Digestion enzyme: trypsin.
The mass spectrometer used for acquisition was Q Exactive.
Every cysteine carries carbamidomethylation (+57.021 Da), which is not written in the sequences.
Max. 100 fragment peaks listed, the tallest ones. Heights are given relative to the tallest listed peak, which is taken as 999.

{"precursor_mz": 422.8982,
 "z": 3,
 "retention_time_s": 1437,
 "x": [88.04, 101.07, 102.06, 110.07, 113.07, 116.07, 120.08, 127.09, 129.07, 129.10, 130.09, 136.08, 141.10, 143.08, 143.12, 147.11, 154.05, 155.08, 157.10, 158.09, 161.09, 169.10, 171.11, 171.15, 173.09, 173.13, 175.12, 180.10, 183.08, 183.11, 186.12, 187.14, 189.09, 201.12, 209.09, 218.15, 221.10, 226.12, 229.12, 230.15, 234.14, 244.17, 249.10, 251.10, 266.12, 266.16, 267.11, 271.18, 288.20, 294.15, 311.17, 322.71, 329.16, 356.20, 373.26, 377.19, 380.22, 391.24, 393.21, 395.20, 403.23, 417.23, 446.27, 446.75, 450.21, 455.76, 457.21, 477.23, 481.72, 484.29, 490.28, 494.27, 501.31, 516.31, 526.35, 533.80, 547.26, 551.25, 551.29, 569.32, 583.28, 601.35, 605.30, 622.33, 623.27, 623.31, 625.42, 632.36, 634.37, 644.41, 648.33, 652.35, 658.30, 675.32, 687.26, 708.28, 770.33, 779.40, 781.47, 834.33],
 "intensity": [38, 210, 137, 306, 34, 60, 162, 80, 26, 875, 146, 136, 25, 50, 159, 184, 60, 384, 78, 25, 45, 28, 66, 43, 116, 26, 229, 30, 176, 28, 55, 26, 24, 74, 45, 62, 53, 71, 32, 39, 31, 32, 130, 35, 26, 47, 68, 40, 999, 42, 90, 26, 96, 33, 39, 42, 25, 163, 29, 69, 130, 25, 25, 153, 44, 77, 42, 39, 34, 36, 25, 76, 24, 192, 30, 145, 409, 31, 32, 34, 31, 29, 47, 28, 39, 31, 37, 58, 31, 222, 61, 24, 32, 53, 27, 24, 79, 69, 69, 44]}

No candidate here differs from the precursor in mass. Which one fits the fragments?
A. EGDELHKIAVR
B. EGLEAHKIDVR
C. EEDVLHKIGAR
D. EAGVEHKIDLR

EAGVEHKIDLR (D). Looking at matched b and y ions, we get 2 for A, 2 for B, 2 for C and 11 for D.

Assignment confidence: 99%
Peak labels: imm. D = 88.04, a1 = 102.06, imm. H = 110.07, y1-NH3 = 158.09, a2 = 173.09, y1 = 175.12, b2-H2O = 183.08, y2-NH3 = 271.18, y2 = 288.20, y5 2+ = 322.71, y9 3+ = 356.20, internal EHK-H2O = 377.19, y6 2+ = 391.24, internal EHK = 395.20, y3 = 403.23, y7-H2O 2+ = 446.75, y7 2+ = 455.76, internal VEHK = 494.27, y4 = 516.31, y9 2+ = 533.80, y10 2+ = 569.32, y5 = 644.41, y6 = 781.47